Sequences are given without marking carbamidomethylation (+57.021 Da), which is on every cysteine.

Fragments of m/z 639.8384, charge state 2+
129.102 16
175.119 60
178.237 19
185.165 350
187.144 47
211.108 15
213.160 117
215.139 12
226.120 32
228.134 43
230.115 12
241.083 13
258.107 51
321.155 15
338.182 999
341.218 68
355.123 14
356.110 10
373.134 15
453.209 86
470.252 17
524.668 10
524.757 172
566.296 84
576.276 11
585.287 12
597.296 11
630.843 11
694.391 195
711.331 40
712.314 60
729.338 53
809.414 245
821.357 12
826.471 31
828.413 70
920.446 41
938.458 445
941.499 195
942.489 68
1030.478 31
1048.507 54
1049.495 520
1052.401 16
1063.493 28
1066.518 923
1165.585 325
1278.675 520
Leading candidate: IVQEDKIDYR
Confidence in the match: 99%
Theoretical neutral mass: 1277.6616 Da
Precursor error: +0.5 ppm
Share of listed intensity explained: 90%
Bonds covered: 9 of 9
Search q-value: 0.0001
Neutral mass: 1277.662 Da
What each peak is:
- y1+, 175.119
- a2+, 185.165
- b2+, 213.160
- internal VQ, 228.134
- internal QE-CO, 230.115
- internal QE, 258.107
- y2-NH3+, 321.155
- y2+, 338.182
- b3+, 341.218
- internal QED-H2O, 355.123
- internal QED, 373.134
- y3+, 453.209
- y8-H2O++, 524.757
- y4+, 566.296
- b5+, 585.287
- y5+, 694.391
- y6+, 809.414
- b7+, 826.471
- y7-H2O+, 920.446
- y7+, 938.458
- b8+, 941.499
- y8-H2O+, 1048.507
- y8-NH3+, 1049.495
- y8+, 1066.518
- y9+, 1165.585
- prec+, 1278.675

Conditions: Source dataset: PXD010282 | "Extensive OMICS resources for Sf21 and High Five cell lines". The study's record names Spodoptera frugiperda and Trichoplusia ni. Conditions of this sample: strain: High Five; material: cells; extract: tryptic peptides, high pH reversed-phase prefractionated; method: MaxQuant Andromeda peak list, HCD FTMS. Cleavage enzyme: trypsin. The software merged each recognised isotope cluster into one peak at charge 1.